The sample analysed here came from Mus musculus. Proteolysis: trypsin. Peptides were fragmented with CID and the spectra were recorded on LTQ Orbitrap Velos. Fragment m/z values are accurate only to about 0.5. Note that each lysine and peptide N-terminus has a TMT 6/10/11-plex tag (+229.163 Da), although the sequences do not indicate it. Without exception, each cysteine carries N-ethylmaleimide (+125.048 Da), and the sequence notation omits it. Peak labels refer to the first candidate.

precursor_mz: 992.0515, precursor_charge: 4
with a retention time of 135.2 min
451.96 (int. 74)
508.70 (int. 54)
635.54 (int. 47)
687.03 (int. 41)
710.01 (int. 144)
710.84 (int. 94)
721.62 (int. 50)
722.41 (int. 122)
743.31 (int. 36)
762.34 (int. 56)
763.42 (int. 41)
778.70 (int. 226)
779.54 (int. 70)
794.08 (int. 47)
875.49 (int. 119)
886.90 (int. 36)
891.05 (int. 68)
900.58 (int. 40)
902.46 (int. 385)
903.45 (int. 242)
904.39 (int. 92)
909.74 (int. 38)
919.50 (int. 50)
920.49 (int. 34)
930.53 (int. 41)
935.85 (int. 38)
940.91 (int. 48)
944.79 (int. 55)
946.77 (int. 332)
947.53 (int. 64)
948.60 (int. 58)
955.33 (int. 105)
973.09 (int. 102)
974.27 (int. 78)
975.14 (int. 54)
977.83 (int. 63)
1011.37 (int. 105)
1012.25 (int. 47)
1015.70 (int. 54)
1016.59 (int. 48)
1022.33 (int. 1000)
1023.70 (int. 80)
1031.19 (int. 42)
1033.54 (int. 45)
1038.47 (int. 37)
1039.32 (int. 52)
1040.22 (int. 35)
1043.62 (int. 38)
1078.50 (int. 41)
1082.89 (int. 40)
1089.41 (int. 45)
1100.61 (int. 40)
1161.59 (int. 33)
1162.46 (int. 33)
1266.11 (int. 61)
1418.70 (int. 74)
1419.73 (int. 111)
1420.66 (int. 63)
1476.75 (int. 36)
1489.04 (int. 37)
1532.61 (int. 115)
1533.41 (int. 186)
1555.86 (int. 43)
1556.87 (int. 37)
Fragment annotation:
y6: 902.46
y7 +I: 1015.70
y14++: 973.09
y23++: 1489.04
b5: 762.34
b6 +I: 875.49
b16++: 1011.37
b22++: 1419.73
b24++ +LI: 1532.61
y6 iso1: 903.45
Candidate: NFSAIINPPQACILAIGASEDKLIPADNEK (prob. 0.90)
Elemental formula: C169[13C]12H293N40[15N]3O53S
Matched intensity: 23%
Bonds covered: 7 of 29
Protein's organism: Mus musculus
Neutral mass: 3964.177 Da